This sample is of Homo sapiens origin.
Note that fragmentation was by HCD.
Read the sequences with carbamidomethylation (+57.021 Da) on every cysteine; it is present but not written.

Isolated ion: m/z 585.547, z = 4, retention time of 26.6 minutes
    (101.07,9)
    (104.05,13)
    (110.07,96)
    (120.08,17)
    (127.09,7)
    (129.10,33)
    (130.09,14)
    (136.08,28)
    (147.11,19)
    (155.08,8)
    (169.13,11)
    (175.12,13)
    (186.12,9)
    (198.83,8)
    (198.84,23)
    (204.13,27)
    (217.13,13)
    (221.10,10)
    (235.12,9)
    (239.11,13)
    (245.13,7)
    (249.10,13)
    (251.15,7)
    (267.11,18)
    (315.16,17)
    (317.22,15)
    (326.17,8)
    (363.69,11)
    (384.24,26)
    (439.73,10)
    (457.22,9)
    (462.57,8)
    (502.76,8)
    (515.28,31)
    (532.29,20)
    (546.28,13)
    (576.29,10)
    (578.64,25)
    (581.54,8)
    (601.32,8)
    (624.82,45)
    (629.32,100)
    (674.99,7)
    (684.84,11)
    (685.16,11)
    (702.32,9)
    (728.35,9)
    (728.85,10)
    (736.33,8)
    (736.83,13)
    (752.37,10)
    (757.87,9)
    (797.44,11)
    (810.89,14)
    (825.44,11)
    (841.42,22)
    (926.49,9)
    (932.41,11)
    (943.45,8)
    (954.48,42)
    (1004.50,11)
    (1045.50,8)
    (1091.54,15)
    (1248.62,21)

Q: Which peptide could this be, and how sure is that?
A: RGVAMNPVEHPFGGGNHQHIGK (confident, 99%)

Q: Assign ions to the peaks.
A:
101.07 imm. Q
104.05 imm. M
110.07 imm. H
120.08 imm. F
129.10 y1-18
130.09 y1-17
147.11 y1
186.12 y2-18
204.13 y2
217.13 internal PF-28
235.12 internal HP
239.11 internal EH-28
245.13 internal PF
249.10 internal EH-18
251.15 internal HI
267.11 internal EH
315.16 b6(2+)
317.22 y3
326.17 internal PVE
363.69 b7(2+)
384.24 b4
462.57 y13(3+)
502.76 y10(2+)
515.28 b5
546.28 b10(2+)
576.29 y11(2+)
601.32 a6
624.82 y12(2+)
629.32 b6
674.99 b19(3+)
757.87 y14(2+)
797.44 a8
810.89 b16(2+)
825.44 b8
926.49 a9
943.45 b18(2+)
954.48 b9
1004.50 y10
1091.54 b10
1248.62 y12

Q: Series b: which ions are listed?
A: b4, b5, b6, b7, b8, b9, b10, b16, b18 and b19.

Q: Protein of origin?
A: Large ribosomal subunit protein uL2 (RPL8, P62917), residues 200 to 221.

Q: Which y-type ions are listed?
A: y1, y2, y3, y10, y11, y12, y13 and y14.